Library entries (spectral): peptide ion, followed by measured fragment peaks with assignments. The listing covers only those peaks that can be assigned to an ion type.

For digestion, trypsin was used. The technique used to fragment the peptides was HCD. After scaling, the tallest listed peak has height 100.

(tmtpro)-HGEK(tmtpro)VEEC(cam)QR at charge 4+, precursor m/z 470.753
102.06	22	Imm-E
110.07	70	Imm-H
112.09	9	Imm-R-NH3
158.09	8	y1-NH3
159.08	8	internal GE-CO
175.12	42	y1
187.07	6	internal GE
221.64	100	b1(2+)
250.15	51	b2(2+)
286.15	12	y2-NH3
289.10	5	internal C(cam)Q
303.18	10	y2
305.21	89	intact tag
314.67	59	b3(2+)
354.22	33	b4(3+)
414.28	14	a1
442.27	27	b1
446.18	8	y3-NH3
463.21	27	y3
499.30	17	b2
530.82	14	b4(2+)
574.24	8	y4-H2O
592.25	43	y4
619.37	14	internal GEK(tmtpro)
626.84	13	y7(2+)
628.34	13	b3
703.28	16	y5-H2O
719.87	12	y9(2+)
721.29	56	y5
820.36	28	y6
Est. probability: 0.99

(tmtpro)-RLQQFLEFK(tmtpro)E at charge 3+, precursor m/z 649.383
101.07	19	Imm-Q
120.08	100	Imm-F
305.21	44	intact tag
415.76	19	b4(2+)
461.31	15	b1
480.78	14	b5-NH3(2+)
489.30	30	b5(2+)
545.84	32	b6(2+)
557.38	19	b2-NH3
580.36	44	y2
610.36	72	b7(2+)
683.89	17	b8(2+)
685.43	30	b3-NH3
727.43	62	y3
813.49	36	b4-NH3
830.52	16	b4
856.47	35	y4
949.59	19	a5
960.56	26	b5-NH3
969.56	18	y5
977.59	22	b5
1090.67	22	b6
1191.72	36	a7
1219.71	63	b7
1338.79	32	a8
1366.78	22	b8
Est. probability: 0.99

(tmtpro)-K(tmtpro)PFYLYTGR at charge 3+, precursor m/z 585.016
112.09	14	Imm-R-NH3
120.08	12	Imm-F
136.08	44	Imm-Y
158.09	22	y1-NH3
175.12	49	y1
215.11	11	y2-NH3
232.14	10	y2
305.21	44	intact tag
316.16	10	y3-NH3
333.19	12	y3
369.26	40	b1(2+)
408.19	36	internal PFY
491.32	16	b3(2+)
496.25	15	y4
521.28	13	internal PFYL
572.86	28	b4(2+)
609.34	13	y5
629.40	14	b5(2+)
629.90	16	b5(2+) M+1
772.40	15	y6
1016.52	100	y8
Est. probability: 0.99

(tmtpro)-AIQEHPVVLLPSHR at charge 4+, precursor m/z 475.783
101.07	11	Imm-Q
110.07	99	Imm-H
158.09	6	y1-NH3
169.13	14	internal PV-CO
175.12	43	y1
197.13	18	internal PV
225.10	9	internal SH
235.12	4	internal HP
248.64	21	y4(2+)
295.15	6	y2-NH3
296.20	11	internal PVV
305.21	8	intact tag
312.18	8	y2
376.25	9	b1
382.18	5	y3-NH3
399.21	32	y3
442.25	66	b5(2+)
478.25	8	y4-H2O
479.24	9	y4-NH3
489.34	10	b2
490.78	23	b6(2+)
496.26	100	y4
540.31	64	b7(2+)
589.85	46	b8(2+)
609.35	6	y5
617.39	12	b3
646.39	6	b9(2+)
718.44	4	a4
746.44	43	b4
855.50	7	a5
883.50	23	b5
920.57	4	y8
Est. probability: 0.99